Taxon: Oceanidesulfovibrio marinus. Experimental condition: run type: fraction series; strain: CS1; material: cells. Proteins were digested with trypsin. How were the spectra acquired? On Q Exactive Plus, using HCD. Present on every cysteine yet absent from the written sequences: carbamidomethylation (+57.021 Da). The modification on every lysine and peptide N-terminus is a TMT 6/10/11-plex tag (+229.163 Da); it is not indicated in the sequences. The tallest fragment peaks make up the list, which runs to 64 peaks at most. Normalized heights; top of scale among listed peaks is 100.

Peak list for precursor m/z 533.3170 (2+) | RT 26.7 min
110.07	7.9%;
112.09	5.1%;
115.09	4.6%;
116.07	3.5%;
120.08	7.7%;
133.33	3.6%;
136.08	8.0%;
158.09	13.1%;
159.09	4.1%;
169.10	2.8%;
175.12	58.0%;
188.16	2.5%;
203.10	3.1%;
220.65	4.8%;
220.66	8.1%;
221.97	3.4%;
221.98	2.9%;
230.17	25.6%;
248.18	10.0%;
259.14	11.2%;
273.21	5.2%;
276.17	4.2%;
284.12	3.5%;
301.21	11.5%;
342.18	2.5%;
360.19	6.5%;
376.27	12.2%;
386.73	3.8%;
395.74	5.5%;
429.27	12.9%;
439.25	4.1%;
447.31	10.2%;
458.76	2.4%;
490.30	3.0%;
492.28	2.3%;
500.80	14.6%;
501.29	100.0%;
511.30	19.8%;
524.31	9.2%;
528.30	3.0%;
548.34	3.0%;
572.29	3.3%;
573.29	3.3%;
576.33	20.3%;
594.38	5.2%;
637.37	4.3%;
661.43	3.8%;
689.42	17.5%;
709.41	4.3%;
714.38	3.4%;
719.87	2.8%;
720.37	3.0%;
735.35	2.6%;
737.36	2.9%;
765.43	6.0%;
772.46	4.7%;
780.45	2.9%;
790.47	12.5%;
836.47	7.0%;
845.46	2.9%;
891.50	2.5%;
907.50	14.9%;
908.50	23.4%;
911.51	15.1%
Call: AQFLTTR - 0.99
Modifications: only the fixed ones | Elemental formula: C45[13C]4H81N12[15N]O13 | Backbone bonds with an ion: 6 of 6 | Source protein: Ketol-acid reductoisomerase (NADP(+)) (ilvC, A0A6P1ZGI2) | Position in protein: 298-304 | Observed mass: 1064.619 Da | Residues the ladder does not order: none
Annotated peaks:
175.12: y1
230.17: cleaved tag
576.33: b3
689.42: b4
158.09: y1-17
429.27: b2
790.47: b5
301.21: b1
259.14: y2-17
524.31: precursor-18^2+
120.08: imm(F)
360.19: y3-17
765.43: y6
273.21: a1
112.09: imm(R-17)
772.46: b5-18
637.37: y5
276.17: y2
661.43: a4
548.34: a3
490.30: y4
891.50: b6